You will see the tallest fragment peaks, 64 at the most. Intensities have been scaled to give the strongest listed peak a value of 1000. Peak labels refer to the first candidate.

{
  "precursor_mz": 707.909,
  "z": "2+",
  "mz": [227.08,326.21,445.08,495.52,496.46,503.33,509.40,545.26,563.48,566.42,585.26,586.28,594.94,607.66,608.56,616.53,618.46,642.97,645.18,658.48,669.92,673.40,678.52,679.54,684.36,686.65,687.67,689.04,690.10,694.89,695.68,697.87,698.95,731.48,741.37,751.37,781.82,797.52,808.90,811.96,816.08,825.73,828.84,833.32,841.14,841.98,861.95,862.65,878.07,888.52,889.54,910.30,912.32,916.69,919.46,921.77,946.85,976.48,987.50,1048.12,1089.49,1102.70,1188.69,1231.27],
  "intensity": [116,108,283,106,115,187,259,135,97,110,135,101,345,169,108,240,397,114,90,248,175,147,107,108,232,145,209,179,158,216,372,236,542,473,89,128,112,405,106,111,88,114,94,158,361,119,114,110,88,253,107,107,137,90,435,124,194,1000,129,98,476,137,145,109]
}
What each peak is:
- 503.33: y4
- 618.46: y5
- 731.48: y6
- 919.46: y8
- 976.48: y9
- 1089.49: y10
- 545.26: y10 2+
- 1188.69: y11
- 594.94: y11 2+
- 227.08: b2
- 326.21: b3
- 496.46: b5
- 684.36: b7
- 797.52: b8
- 698.95: prec-H2O 2+
ID: LLVLGGMIDNTIR 99%
Modified residues: none
Formula: C62H111N17O18S
Calculated monoisotopic mass: 1413.8014 Da
Bond coverage: 7 of 12
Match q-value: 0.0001
Residues whose order the peaks leave open: G6-M7, N10-R13

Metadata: Organisms in this study: Bathymodiolus thermophilus and Bathymodiolus azoricus. Sample details: material: gill tissue. Peptides were generated by digestion with trypsin. Fragment tolerance: 0.5 m/z.